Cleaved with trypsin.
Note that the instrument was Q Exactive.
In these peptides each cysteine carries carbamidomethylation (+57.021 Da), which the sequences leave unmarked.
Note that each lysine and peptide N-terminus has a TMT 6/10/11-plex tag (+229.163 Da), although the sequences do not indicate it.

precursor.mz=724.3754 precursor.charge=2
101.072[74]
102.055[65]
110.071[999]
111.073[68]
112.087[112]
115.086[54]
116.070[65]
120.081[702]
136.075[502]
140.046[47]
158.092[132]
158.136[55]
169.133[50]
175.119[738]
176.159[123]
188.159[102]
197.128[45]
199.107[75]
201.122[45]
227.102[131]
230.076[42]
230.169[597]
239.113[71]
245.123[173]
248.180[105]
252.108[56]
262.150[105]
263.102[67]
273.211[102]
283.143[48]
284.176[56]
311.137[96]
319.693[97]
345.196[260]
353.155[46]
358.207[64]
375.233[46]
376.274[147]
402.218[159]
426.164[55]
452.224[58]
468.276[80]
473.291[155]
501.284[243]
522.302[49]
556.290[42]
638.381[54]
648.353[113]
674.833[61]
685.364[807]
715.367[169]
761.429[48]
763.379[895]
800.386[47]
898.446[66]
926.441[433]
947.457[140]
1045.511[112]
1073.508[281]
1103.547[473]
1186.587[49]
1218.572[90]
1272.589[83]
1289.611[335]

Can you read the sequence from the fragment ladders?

Neutral precursor mass: 1446.736 Da, from m/z 724.3754 at charge 2+.

y series, C-terminal end first, starting from the mass of water plus a proton (19.018):
y1 175.119: +156.101 = R
y2 262.150: +87.031 = S
y3 375.233: +113.083 = L/I
y4 522.302: +147.069 = F
y5 685.364: +163.062 = Y
y6 800.386: +115.022 = D
y7 947.457: +147.071 = F
y? 1103.547: +156.090 = a gap consistent with R, or G + V
From: last y ion; to: whole peptide (MH+); difference: 344.20 = D with the terminal +229.16

Start at 1.007 (a proton) and follow the b series from the N-terminus:
b1 345.196: +344.189 = D with the terminal +229.16
b2 402.218: +57.022 = G
b3 501.284: +99.066 = V
b4 648.353: +147.069 = F
b5 763.379: +115.026 = D
b6 926.441: +163.062 = Y
b7 1073.508: +147.067 = F
b8 1186.587: +113.079 = L/I
From the last b ion to the whole peptide (MH+, less water): 243.15 = a gap consistent with R + S

The peptide assignment is DGVFDYFISR, for which the calculated mass is 1446.735 Da. The ladders do not distinguish L from I.

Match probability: 99%
Identified fragments: b5 at 763.38, y5 at 685.36, y1 at 175.12, immonium F at 120.08, cleaved tag at 230.17, immonium Y at 136.08, y9 at 1103.55, b6 at 926.44, b7 at 1073.51, b1 at 345.20, b3 at 501.28, y2-17 at 245.12, precursor-18^2 at 715.37, b2 at 402.22, a3 at 473.29, y7 at 947.46, y1-17 at 158.09, b4 at 648.35, immonium R-17 at 112.09, a7 at 1045.51, y2 at 262.15, int. YF at 311.14, int. FD at 263.10, a6 at 898.45, y3-17 at 358.21, int. FDY at 426.16, b8 at 1186.59, y4 at 522.30, int. YF-28 at 283.14, y6 at 800.39, y3 at 375.23, int. IS at 201.12